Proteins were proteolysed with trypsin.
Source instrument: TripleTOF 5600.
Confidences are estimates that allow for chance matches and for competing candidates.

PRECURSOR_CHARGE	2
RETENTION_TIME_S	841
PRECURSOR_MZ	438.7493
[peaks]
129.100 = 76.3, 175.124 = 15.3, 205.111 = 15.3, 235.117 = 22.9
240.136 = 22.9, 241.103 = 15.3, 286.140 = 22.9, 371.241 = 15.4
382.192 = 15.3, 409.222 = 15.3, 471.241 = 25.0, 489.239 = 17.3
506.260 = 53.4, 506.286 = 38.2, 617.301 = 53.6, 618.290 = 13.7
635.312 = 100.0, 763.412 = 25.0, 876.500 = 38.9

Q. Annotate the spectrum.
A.
635.312  y5
617.301  y5-H2O
763.412  y6
489.239  y4-NH3
409.222  y3
618.290  y5-NH3

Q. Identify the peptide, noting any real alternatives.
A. IKEPFSR (confidence 95%)

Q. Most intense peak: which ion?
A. The signal at m/z 635.312 corresponds to y5, namely the last 5 residues (EPFSR), charge 1+.

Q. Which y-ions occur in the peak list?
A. y3, y5 and y6.

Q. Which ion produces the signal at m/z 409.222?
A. m/z 409.222 is y3: the last 3 residues (FSR), charge 1+.

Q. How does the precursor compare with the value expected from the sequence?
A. The calculated m/z is 438.7505, so the error is -2.8 ppm.